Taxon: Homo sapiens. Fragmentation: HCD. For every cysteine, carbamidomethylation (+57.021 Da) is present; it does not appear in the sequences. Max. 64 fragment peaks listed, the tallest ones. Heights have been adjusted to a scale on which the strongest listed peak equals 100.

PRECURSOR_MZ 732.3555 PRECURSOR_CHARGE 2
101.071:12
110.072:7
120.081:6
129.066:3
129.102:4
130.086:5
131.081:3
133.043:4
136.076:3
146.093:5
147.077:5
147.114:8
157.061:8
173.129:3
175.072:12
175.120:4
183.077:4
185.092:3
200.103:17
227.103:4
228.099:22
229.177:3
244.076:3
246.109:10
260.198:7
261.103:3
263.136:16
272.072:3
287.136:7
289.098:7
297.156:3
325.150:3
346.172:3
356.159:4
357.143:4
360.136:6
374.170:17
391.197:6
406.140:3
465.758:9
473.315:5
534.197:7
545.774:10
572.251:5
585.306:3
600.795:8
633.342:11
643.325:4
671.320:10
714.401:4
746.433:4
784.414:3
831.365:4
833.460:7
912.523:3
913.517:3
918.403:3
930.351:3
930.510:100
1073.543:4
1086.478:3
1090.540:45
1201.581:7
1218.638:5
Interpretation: SSAQCPSLCNVLK
Probability: 0.99
Modifications: only the fixed ones | Monoisotopic mass: 1462.6908 Da | Error: +3.8 ppm | Protein match: Thyroglobulin (TG, P01266) | Neutral mass: 1462.696 Da | Order not shown by the fragments: N10-V11
Labelled peaks:
Imm-Q: 101.071
y1-H2O: 129.102
y1-NH3: 130.086
Imm-C(cam): 133.043
a2: 147.077
y1: 147.114
b2-H2O: 157.061
b2: 175.072
int(PS): 185.092
int(AQ): 200.103
b3-H2O: 228.099
b3: 246.109
y2: 260.198
int(QC-CO): 261.103
int(SAQ): 287.136
int(QC): 289.098
a4: 346.172
b4-H2O: 356.159
b4-NH3: 357.143
int(AQC): 360.136
b4: 374.170
y8^2: 465.758
y4: 473.315
b5: 534.197
y9^2: 545.774
int(PSLCN): 572.251
y10-H2O^2: 600.795
y5: 633.342
int(PSLCNV): 671.320
y6: 746.433
b8: 831.365
y7: 833.460
y8: 930.510
y9: 1090.540
y10-NH3: 1201.581